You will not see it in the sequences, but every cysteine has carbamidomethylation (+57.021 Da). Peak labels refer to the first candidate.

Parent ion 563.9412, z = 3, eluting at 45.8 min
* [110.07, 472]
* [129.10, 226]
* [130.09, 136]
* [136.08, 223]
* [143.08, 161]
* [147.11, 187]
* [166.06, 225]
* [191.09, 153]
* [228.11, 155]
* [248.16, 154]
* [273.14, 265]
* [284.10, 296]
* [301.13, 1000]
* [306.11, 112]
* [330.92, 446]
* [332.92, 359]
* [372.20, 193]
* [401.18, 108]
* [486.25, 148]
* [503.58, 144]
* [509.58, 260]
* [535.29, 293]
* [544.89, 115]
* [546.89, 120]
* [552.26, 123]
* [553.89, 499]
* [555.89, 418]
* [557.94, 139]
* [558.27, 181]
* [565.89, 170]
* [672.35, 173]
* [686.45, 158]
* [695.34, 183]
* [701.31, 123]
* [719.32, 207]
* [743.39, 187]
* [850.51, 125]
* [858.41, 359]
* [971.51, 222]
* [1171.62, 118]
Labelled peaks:
| m/z | ion |
|---|---|
| 147.11 | y1 +K |
| 248.16 | y2 +T |
| 535.29 | y4 +TW |
| 672.35 | y5 +H |
| 743.39 | y6 +A |
| 372.20 | y6^2+ |
| 858.41 | y7 +D |
| 971.51 | y8 +L |
| 486.25 | y8^2+ |
| 1171.62 | y10 +SL |
| 695.34 | y12^2+ +SM |
| 509.58 | y13^3+ +H |
| 301.13 | b2 +YH |
| 719.32 | b6 |
| 129.10 | y1-H2O |
| 130.09 | y1-NH3 |
| 701.31 | b6-H2O |
| 273.14 | a2 |
| 557.94 | precursor-H2O^3+ |
| 558.27 | precursor-NH3^3+ |
| 306.11 | internal SMS |
| 110.07 | immonium H |
| 136.08 | immonium Y |
Likeliest peptide: YHSMSLLDAHTWTK
Chance of being right: 80%
Next best: YHAM[Oxidation]SLLDAHTWTK, 15%
Observed mass: 1688.802 Da

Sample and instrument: Material from Homo sapiens was analysed. Digestion enzyme: trypsin. These are HCD spectra.